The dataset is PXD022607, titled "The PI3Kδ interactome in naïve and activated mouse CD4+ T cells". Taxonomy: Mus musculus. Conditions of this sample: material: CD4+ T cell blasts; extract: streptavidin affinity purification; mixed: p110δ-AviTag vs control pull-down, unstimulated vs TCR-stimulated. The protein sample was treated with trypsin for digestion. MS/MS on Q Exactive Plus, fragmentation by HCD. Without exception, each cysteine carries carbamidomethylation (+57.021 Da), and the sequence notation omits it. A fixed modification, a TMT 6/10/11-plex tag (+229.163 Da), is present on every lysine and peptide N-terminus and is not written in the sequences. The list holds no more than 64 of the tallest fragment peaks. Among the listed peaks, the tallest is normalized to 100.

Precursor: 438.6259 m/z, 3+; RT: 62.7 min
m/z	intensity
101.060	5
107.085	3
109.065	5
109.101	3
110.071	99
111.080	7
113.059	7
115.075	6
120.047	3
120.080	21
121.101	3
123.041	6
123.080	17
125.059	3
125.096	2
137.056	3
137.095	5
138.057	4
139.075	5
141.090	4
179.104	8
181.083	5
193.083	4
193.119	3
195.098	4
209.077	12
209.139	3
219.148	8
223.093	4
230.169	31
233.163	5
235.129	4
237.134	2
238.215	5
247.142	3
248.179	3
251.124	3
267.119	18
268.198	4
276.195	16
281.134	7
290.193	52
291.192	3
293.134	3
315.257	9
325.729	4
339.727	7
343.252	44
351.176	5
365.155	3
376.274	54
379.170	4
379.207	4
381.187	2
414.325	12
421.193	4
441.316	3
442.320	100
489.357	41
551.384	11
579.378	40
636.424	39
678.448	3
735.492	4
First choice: LVHVFIK
Estimated confidence: very high, 99%
Alternative assignments: nothing close
Molecular formula: C59[13C]8H110N12[15N]2O12
Theoretical neutral mass: 1312.8637 Da
Share of listed intensity explained: 72%
Cleavages seen: 6 of 6
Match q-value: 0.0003
Protein: E3 ubiquitin-protein ligase RNF213 (Rnf213, E9Q555)
Organism: Mus musculus
Residues the ladder does not order: none
Identified fragments: imm H (110.071) | imm F (120.080) | internal VH-CO (209.139) | internal VF-CO (219.148) | whole tag (230.169) | internal VH (237.134) | internal VF (247.142) | b3^2 (290.193) | a1 (315.257) | b4^2 (339.727) | b1 (343.252) | y1 (376.274) | a2 (414.325) | b2 (442.320) | y2 (489.357) | a3 (551.384) | b3 (579.378) | y3 (636.424) | b4 (678.448) | y4 (735.492)